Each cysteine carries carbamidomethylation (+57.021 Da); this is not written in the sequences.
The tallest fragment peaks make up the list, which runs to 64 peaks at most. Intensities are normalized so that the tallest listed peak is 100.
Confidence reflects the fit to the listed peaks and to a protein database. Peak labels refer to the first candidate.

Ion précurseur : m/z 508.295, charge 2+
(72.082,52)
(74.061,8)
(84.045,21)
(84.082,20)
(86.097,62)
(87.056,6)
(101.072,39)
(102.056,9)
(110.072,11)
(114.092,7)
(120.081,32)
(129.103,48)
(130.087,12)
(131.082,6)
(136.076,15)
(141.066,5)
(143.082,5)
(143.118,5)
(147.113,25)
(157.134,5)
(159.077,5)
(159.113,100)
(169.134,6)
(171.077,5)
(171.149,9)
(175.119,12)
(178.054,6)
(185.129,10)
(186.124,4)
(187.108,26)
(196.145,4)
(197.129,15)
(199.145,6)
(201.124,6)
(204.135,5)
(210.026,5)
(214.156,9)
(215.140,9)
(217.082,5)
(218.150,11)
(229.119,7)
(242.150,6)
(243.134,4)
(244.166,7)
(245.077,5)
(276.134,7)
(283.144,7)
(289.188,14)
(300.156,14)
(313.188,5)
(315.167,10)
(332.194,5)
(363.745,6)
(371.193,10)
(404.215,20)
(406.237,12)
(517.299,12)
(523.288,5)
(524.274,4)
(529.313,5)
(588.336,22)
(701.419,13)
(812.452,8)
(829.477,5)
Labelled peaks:
147.113 y(1)
218.150 y(2)
289.188 y(3)
404.215 y(4)
517.299 y(5)
588.336 y(6)
701.419 y(7)
829.477 y(8)
187.108 b(2)
315.167 b(3)
129.103 y(1)-H2O
130.087 y(1)-NH3
201.124 y(2)-NH3
812.452 y(8)-NH3
406.237 y(8)-H2O^2
159.113 a(2)
143.082 int(AA)
157.134 int(LA-CO)
185.129 int(LA)
214.156 int(QL-CO)
229.119 int(LD)
242.150 int(QL)
300.156 int(ALD)
313.188 int(QLA)
371.193 int(ALDA)
72.082 immonium V
84.045 immonium Q-NH3
84.082 immonium K-NH3
86.097 immonium L/I
101.072 immonium Q
Peptide: SVQLALDAAK (prob. 99%)
Modifications: none; Molecular formula: C44H78N12O15; Calculated monoisotopic mass: 1014.5710 Da; Explained intensity: 70%; Backbone bonds with an ion: 8 of 9; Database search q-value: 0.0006; Observed mass: 1014.575 Da

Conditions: The digest was prepared with trypsin. How were the spectra acquired? On Q Exactive, using HCD.